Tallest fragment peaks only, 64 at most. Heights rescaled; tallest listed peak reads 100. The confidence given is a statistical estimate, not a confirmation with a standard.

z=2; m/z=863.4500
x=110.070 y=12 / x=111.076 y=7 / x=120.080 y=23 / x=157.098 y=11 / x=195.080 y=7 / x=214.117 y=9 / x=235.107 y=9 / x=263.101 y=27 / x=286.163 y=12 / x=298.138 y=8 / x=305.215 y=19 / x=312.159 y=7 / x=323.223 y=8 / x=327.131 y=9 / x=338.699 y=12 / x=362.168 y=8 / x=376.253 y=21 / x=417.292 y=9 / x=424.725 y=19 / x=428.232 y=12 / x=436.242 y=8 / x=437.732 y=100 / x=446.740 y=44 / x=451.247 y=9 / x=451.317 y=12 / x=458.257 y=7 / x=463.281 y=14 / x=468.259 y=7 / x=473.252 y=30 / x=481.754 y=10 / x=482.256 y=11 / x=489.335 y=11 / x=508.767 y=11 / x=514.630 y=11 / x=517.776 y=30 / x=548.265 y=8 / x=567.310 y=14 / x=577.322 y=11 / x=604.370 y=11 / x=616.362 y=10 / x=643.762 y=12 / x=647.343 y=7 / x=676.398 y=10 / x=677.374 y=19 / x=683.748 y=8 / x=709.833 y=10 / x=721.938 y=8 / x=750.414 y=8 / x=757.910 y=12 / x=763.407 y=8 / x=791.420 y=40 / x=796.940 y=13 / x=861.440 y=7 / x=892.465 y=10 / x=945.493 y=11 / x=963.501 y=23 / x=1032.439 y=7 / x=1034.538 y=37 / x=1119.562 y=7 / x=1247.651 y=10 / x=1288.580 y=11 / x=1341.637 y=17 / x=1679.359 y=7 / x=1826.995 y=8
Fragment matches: [(463.281, "b2 +(tmtpro)-GT"), (577.322, "b4 +GG"), (676.398, "b5 +V"), (791.420, "b6 +D"), (892.465, "b7 +T"), (963.501, "b8 +A"), (1034.538, "b9 +A"), (1247.651, "b12 +VGG"), (362.168, "y3-H2O"), (945.493, "b8-H2O"), (214.117, "int GGV"), (120.080, "imm F"), (305.215, "tag ion")]
Interpretation: (tmtpro)-GTGGVDTAAVGGVFDV 99%
Elemental formula: C69[13C]7H121N17[15N]2O26 | Matched intensity: 24% | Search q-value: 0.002 | Source protein: Creatine kinase B-type (CKB, P12277) | Protein positions: 321-336 | Protein's organism: Homo sapiens | Precursor neutral mass: 1724.885 Da | Specificity: one end was not made by the enzyme

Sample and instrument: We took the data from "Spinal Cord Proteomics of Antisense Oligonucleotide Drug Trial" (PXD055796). organism=Homo sapiens. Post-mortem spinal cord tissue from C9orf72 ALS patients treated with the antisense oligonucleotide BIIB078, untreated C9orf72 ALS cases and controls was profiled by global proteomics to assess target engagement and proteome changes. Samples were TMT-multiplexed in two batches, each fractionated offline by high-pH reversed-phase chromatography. Protease for the digest: trypsin. The spectra come from Orbitrap Astral, and fragmentation was by HCD.